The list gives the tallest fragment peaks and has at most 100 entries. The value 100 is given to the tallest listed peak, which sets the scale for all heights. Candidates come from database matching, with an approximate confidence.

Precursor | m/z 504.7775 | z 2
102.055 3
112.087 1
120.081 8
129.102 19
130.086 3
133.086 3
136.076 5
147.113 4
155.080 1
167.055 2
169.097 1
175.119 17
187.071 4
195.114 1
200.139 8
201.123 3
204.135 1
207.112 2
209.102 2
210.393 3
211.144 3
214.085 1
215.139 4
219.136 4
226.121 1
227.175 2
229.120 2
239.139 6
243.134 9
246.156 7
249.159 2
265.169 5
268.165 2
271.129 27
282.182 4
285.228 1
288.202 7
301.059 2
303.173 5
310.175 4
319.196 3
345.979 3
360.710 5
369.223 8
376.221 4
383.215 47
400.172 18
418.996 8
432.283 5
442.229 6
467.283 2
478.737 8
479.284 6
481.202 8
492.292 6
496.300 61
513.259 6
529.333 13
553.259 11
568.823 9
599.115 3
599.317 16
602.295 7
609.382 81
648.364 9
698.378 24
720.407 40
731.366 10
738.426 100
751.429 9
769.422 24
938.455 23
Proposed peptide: [Formyl]-ELELIHAR
Chance of being right: 85%
Chemical formula: C44H73N13O14 | Intensity explained: 50% | Observed mass: 1007.540 Da | Residues whose order the peaks leave open: E1-L2
Fragment annotation:
m/z 102.055: immonium E
m/z 112.087: immonium R-17
m/z 175.119: y1
m/z 209.102: int(HA)
m/z 227.175: int(LI)
m/z 243.134: a2
m/z 246.156: y2
m/z 271.129: b2
m/z 360.710: y6-18^2+
m/z 383.215: y3
m/z 400.172: b3
m/z 496.300: y4
m/z 513.259: b4
m/z 609.382: y5
m/z 738.426: y6

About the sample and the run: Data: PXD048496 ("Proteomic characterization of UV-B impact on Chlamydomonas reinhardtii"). The sample analysed here came from Chlamydomonas reinhardtii. Conditions of this sample: material: cells, membrane-enriched pellet; treatment: UV-B; time: 16 h; medium: High Salt Medium. Protease for the digest: trypsin. Data were collected on Q Exactive HF.